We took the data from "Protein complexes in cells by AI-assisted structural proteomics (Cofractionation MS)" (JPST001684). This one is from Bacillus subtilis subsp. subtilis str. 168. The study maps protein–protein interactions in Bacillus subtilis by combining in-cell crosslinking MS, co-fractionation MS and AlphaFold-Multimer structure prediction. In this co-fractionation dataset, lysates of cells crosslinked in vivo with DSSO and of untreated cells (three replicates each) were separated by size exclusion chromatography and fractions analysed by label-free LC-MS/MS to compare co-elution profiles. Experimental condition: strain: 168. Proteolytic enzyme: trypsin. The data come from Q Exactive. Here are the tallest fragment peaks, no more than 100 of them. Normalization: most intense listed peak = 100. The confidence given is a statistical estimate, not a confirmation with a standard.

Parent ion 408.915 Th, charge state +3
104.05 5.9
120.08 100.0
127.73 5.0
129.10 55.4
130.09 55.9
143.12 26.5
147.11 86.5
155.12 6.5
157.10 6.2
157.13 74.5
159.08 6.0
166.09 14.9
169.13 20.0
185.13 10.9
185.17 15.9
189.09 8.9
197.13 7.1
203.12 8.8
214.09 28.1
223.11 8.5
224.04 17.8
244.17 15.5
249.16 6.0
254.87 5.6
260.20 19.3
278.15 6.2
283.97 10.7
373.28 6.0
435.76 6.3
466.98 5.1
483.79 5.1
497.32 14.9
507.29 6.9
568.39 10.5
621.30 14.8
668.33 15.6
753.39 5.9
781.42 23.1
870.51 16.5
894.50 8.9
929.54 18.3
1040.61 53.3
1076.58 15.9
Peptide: ALGIPREDILK - 0.99
Molecular formula: C55H97N15O16 | Calculated monoisotopic mass: 1223.7238 Da | Intensity explained: 45% | Bond coverage: 5 of 10 | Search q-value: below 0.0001 | Taxon: Bacillus subtilis | Observed mass: 1223.723 Da
Identified fragments:
y1-H2O: 129.10
y1-NH3: 130.09
y1: 147.11
a2: 157.13
b2: 185.13
y2: 260.20
y3: 373.28
y7++: 435.76
y8-NH3++: 483.79
y7: 870.51
y9: 1040.61